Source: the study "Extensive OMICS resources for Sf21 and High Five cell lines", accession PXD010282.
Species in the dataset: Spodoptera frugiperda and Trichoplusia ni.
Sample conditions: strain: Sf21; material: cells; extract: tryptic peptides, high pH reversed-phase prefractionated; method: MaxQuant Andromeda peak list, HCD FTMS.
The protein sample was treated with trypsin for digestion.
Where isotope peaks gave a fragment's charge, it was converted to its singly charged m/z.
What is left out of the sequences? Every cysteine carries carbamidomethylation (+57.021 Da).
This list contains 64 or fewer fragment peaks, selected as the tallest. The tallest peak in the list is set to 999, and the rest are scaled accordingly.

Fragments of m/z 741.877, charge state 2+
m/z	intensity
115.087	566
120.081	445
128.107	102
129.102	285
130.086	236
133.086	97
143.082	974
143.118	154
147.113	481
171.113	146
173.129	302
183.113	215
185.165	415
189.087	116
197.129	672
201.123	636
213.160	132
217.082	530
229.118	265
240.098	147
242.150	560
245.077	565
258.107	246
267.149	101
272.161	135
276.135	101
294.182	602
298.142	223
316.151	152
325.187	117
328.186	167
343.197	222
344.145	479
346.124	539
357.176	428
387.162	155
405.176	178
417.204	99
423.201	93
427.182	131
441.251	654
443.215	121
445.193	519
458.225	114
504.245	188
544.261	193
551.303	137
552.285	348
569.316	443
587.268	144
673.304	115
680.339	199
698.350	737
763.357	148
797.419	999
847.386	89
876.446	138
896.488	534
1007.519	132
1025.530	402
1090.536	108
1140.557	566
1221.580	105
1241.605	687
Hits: {"AAVTDEVVEQFFK": "99%"}
Mods: none | Elemental formula: C68H103N15O22 | Monoisotopic mass: 1481.7402 Da | Intensity explained: 83% | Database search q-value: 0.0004 | Observed mass: 1481.739 Da
Identified fragments:
797.42  y6
143.08  b2
698.35  y5
1241.61  y10
441.25  y3
201.12  int VT
294.18  y2
115.09  a2
1140.56  y9
245.08  int DE
242.15  b3
346.12  int TDE
896.49  y7
217.08  int TD
445.19  int VTDE
147.11  y1
344.15  int DEV
120.08  imm. F
357.18  int VEQ
1025.53  y8
552.29  y4-NH3
173.13  int VT-CO
129.10  y1-H2O
229.12  int EV
258.11  int EQ
130.09  y1-NH3
298.14  int VTD-H2O
343.20  b4
183.11  int VT-H2O
680.34  y5-H2O
504.25  int VEQF
405.18  int EQF
328.19  int EVV
143.12  int AV-CO
316.15  int VTD
240.10  int EQ-H2O
171.11  int AV
587.27  b6
272.16  int AVT
1007.52  y8-H2O
443.22  int DEVV
325.19  b4-H2O
189.09  int TD-CO
458.23  b5
276.14  int QF
423.20  int QFF